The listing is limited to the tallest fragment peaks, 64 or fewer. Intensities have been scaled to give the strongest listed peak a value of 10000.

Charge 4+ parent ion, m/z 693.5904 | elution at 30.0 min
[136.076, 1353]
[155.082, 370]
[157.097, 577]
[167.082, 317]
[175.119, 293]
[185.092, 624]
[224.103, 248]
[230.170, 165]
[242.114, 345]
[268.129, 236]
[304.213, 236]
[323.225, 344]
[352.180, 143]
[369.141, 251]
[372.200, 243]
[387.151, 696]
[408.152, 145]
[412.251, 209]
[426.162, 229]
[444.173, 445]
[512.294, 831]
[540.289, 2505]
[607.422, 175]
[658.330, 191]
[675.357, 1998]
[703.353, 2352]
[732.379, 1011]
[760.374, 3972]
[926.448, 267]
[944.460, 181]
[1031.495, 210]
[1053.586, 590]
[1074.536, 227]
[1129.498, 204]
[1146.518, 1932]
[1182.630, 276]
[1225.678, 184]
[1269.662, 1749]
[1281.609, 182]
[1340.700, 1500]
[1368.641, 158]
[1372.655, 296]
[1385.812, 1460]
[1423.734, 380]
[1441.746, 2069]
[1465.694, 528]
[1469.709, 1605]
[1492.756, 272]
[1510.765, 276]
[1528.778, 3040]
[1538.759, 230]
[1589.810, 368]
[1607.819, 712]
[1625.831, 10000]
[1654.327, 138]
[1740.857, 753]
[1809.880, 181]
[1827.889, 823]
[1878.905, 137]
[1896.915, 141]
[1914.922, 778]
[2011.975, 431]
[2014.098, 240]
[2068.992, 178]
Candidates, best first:
1) RTGGPAYGPSSDPSTASETESEK(tmtpro)R - 0.99
Formula: C108[13C]7H184N32[15N]2O45
Mass error: -0.2 ppm
Share of listed intensity explained: 85%
Backbone bonds with an ion: 17 of 23
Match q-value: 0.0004
Observed mass: 2770.332 Da
Order not fixed by the main ion series: R1-G4, P5-A6, T19-E20, S21-E22
Fragment assignments:
mz,ion
136.076,imm. Y
155.082,internal-GP
157.097,internal-PS-CO
167.082,internal-PS-H2O
175.119,y1
185.092,internal-PS
224.103,internal-GPS-H2O
242.114,internal-GPS
304.213,y2++
352.180,b7++
372.200,b4
387.151,internal-PSSD
412.251,y4++
512.294,a6
540.289,b6
607.422,y2
675.357,a7
703.353,b7
732.379,a8
760.374,b8
926.448,b10-H2O
944.460,b10
1031.495,b11
1053.586,y6
1129.498,b12-NH3
1146.518,b12
1182.630,y7
1269.662,y8
1340.700,y9
1423.734,y10-H2O
1441.746,y10
1510.765,y11-H2O
1528.778,y11
1607.819,y12-H2O
1625.831,y12
1740.857,y13
1809.880,y14-H2O
1827.889,y14
1896.915,y15-H2O
1914.922,y15
2011.975,y16
2068.992,y17

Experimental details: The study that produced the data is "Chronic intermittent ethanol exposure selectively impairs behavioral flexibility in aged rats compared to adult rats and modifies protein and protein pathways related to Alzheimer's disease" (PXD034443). The sample material stems from Rattus norvegicus. Experimental condition: material: hippocampus; time: young adult (8 weeks old at start); tmt mix: ethanol gavage and water gavage rats; fraction: 4. Digestion of the proteins employed trypsin. The mass spectrometer was Q Exactive HF.